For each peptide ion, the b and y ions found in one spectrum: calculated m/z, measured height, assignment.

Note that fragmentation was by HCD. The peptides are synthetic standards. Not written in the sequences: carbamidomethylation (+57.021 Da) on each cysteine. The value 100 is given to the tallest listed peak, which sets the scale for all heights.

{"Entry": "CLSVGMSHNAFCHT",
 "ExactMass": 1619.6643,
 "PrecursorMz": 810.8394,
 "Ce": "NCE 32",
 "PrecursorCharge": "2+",
 "data": [[257.124, 51, "y2"], [274.122, 100, "b2"], [361.154, 94, "b3"], [417.155, 22, "y3"], [517.244, 5, "b5"], [564.224, 9, "y4"], [630.766, 9, "y11²⁺"], [635.261, 8, "y5"], [674.282, 46, "y12²⁺"], [749.304, 31, "y6"], [751.310, 6, "b13²⁺"], [872.375, 5, "b8"], [886.362, 31, "y7"], [973.394, 44, "y8"], [986.418, 6, "b9"], [1057.455, 9, "b10"], [1104.435, 17, "y9"], [1161.456, 96, "y10"], [1204.524, 8, "b11"], [1260.525, 31, "y11"], [1347.557, 67, "y12"], [1364.554, 18, "b12"]]}

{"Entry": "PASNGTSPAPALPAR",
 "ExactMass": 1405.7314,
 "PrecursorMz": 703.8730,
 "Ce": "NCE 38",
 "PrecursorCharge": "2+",
 "data": [[169.097, 54, "b2"], [175.119, 23, "y1"], [246.156, 2, "y2"], [256.129, 25, "b3"], [343.209, 35, "y3"], [370.172, 8, "b4"], [396.740, 2, "y8²⁺"], [427.194, 5, "b5"], [456.293, 6, "y4"], [528.241, 2, "b6"], [624.383, 46, "y6"], [695.420, 11, "y7"], [792.473, 100, "y8"], [879.505, 50, "y9"], [980.552, 17, "y10"], [1037.574, 27, "y11"], [1151.617, 15, "y12"], [1238.649, 29, "y13"], [1309.686, 12, "y14"]]}

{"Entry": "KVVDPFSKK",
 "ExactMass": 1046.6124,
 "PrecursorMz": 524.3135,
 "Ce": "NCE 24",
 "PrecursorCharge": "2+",
 "data": [[147.113, 43, "y1"], [228.171, 17, "b2"], [327.239, 10, "b3"], [442.266, 85, "b4"], [460.266, 23, "y8²⁺"], [606.361, 94, "y5"], [721.388, 19, "y6"], [773.419, 14, "b7"], [820.456, 100, "y7"], [901.514, 37, "b8"], [919.525, 83, "y8"]]}

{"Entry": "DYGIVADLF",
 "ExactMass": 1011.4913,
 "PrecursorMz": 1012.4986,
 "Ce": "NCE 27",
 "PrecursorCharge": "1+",
 "data": [[166.086, 6, "y1"], [279.098, 17, "b2"], [279.170, 7, "y2"], [336.119, 96, "b3"], [449.203, 100, "b4"], [548.271, 42, "b5"], [564.303, 7, "y5"], [619.309, 24, "b6"], [734.336, 47, "b7"], [847.420, 20, "b8"]]}

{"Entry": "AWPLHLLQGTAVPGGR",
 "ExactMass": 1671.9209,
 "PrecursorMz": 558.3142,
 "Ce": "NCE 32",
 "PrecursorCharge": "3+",
 "data": [[175.119, 5, "y1"], [193.611, 15, "y4²⁺"], [232.140, 1, "y2"], [243.145, 1, "y5²⁺"], [258.124, 40, "b2"], [289.162, 5, "y3"], [329.188, 1, "y7²⁺"], [386.215, 100, "y4"], [480.277, 1, "b8²⁺"], [485.283, 15, "y5"], [508.787, 1, "b9²⁺"], [556.320, 19, "y6"], [559.311, 1, "b10²⁺"], [594.830, 5, "b11²⁺"], [603.341, 26, "y12²⁺"], [605.319, 1, "b5"], [657.368, 7, "y7"], [659.883, 3, "y13²⁺"], [708.410, 50, "y14²⁺"], [714.389, 33, "y8"], [718.404, 4, "b6"], [721.401, 1, "b14²⁺"], [831.488, 4, "b7"], [842.448, 24, "y9"], [955.532, 26, "y10"], [959.546, 2, "b8"], [1016.568, 2, "b9"], [1068.616, 14, "y11"], [1117.615, 2, "b10"], [1188.652, 3, "b11"], [1205.675, 3, "y12"], [1287.721, 1, "b12"]]}

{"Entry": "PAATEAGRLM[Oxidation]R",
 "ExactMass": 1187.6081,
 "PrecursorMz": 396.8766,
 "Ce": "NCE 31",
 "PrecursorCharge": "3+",
 "data": [[169.097, 31, "b2"], [175.119, 17, "y1"], [240.134, 7, "b3"], [360.203, 9, "y6²⁺"], [424.724, 5, "y7²⁺"], [435.238, 2, "y3"], [475.248, 16, "y8²⁺"], [510.766, 70, "y9²⁺"], [546.285, 100, "y10²⁺"]]}